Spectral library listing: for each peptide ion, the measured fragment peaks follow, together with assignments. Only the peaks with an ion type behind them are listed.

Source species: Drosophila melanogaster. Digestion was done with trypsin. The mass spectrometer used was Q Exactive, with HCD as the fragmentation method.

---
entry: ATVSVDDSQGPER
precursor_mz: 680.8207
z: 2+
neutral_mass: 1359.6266
mz_array: [1089.480,903.374,673.325,1002.449,254.149,175.119,788.356,173.092,458.236,101.071,341.182,155.082,145.097,1188.550,102.055,158.092]
intensity_array: [999,874,445,437,426,421,335,331,280,269,255,250,220,163,117,93]
ion: ["y10","y8","y6","y9","b3-H2O","y1","y7","b2","y4","imm(Q)","b4-H2O","b2-H2O","a2","y11","imm(E)","y1-NH3"]
Match probability: 0.99